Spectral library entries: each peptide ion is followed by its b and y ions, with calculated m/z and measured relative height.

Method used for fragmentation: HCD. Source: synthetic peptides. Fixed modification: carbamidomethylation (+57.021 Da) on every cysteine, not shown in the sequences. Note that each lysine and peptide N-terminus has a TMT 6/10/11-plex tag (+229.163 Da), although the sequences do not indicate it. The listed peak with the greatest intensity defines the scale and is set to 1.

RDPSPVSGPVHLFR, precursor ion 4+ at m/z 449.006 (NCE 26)
175.119 : 0.13 y1 / 251.153 : 0.47 b2++ / 286.669 : 0.40 y4++ / 322.187 : 0.13 y2 / 435.271 : 0.67 y3
453.584 : 0.20 b11+++ / 513.282 : 1.00 b8++ / 554.817 : 0.20 y10++ / 561.809 : 0.13 b9++ / 572.330 : 0.40 y4
598.333 : 0.07 y11++ / 611.343 : 0.80 b10++ / 646.859 : 0.07 y12++ / 671.399 : 0.07 y5

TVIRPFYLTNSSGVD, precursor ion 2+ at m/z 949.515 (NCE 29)
233.113 : 0.04 y2 / 290.135 : 0.01 y3 / 331.218 : 0.09 b1 / 377.167 : 0.03 y4 / 430.286 : 0.08 b2
464.199 : 0.04 y5 / 543.370 : 0.06 b3 / 553.832 : 0.03 b7++ / 578.242 : 0.04 y6 / 610.374 : 0.06 b8++
660.898 : 0.08 b9++ / 679.289 : 0.05 y7 / 699.471 : 0.10 b4 / 717.919 : 0.12 b10++ / 761.435 : 0.20 b11++
792.373 : 0.02 y8 / 804.951 : 0.32 b12++ / 833.462 : 0.80 b13++ / 882.996 : 1.00 b14++ / 955.437 : 0.01 y9
1106.656 : 0.05 b7 / 1199.558 : 0.03 y11 / 1219.740 : 0.07 b8 / 1320.788 : 0.05 b9 / 1355.659 : 0.03 y12
1434.831 : 0.05 b10 / 1521.863 : 0.02 b11 / 1567.812 : 0.03 y14 / 1608.895 : 0.02 b12 / 1665.916 : 0.02 b13

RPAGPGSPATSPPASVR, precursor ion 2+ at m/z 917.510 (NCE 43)
175.119 : 1.00 y1 / 274.187 : 0.13 y2 / 361.219 : 0.12 y3 / 386.271 : 1.00 b1 / 510.793 : 0.21 b9++
554.361 : 0.13 b3 / 561.317 : 0.27 b10++ / 604.833 : 0.38 b11++ / 611.383 : 0.11 b4 / 626.362 : 0.78 y6
653.359 : 0.10 b12++ / 713.394 : 0.25 y7 / 814.442 : 0.12 y8 / 852.489 : 0.14 b7 / 982.532 : 0.52 y10
1208.658 : 0.19 b11 / 1223.638 : 0.31 y13 / 1280.659 : 0.14 y14 / 1448.749 : 0.98 y16 / 1659.902 : 0.17 b16

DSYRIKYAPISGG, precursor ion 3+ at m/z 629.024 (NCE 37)
133.061 : 0.42 y2 / 220.093 : 0.44 y3 / 333.177 : 0.03 y4 / 345.197 : 0.38 b1 / 376.200 : 0.18 b4++
430.230 : 0.34 y5 / 432.229 : 0.13 b2 / 501.267 : 0.05 y6 / 595.292 : 0.10 b3 / 611.371 : 0.12 b6++
692.903 : 0.27 b7++ / 727.422 : 0.07 y11++ / 728.422 : 0.56 b8++ / 751.394 : 0.04 b4 / 770.938 : 0.45 y12++
776.948 : 0.32 b9++ / 833.490 : 0.26 b10++ / 864.478 : 1.00 b5 / 877.006 : 0.05 b11++

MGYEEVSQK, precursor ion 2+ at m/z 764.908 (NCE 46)
361.211 : 0.82 b1 / 376.276 : 0.67 y1 / 418.232 : 0.93 b2 / 504.334 : 0.23 y2 / 581.295 : 0.62 b3
591.366 : 0.52 y3 / 690.435 : 0.16 y4 / 710.338 : 1.00 b4 / 819.477 : 0.08 y5 / 839.381 : 0.94 b5
938.449 : 0.16 b6 / 948.520 : 0.04 y6 / 1025.481 : 0.07 b7 / 1168.605 : 0.03 y8